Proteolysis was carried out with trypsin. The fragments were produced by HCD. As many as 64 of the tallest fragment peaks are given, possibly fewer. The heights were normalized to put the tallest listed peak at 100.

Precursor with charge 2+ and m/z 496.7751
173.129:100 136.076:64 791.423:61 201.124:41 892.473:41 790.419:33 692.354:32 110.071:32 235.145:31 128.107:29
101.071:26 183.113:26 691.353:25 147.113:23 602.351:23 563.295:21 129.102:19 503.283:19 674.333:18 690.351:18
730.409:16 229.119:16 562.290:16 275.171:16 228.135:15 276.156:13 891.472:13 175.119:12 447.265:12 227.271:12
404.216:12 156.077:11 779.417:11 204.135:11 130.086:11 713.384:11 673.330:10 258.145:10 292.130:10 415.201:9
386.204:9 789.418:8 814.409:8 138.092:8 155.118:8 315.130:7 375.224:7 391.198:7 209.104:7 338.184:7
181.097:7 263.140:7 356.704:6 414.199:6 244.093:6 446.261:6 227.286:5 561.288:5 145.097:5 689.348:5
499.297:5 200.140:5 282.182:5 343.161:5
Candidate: VYQVVEAGK
Estimated confidence: very high
Close rivals: nothing close
PTMs: none
Chemical formula: C45H73N11O14
Calculated mass: 991.5338 Da
Precursor error: +1.8 ppm
Cleavages seen: 7 of 8
Neutral mass: 991.536 Da
Fragment annotation: 147.113 is y1+ +K, 204.135 is y2+ +G, 275.171 is y3+ +A, 404.216 is y4+ +E, 503.283 is y5+ +V, 602.351 is y6+ +V, 730.409 is y7+ +Q, 263.140 is b2+ +VY, 391.198 is b3+ +Q, 789.418 is b7+, 129.102 is y1-H2O+, 130.086 is y1-NH3+, 258.145 is y3-NH3+, 386.204 is y4-H2O+, 713.384 is y7-NH3+, 356.704 is y7-H2O++, 235.145 is a2+, 101.071 is imm(Q), 136.076 is imm(Y)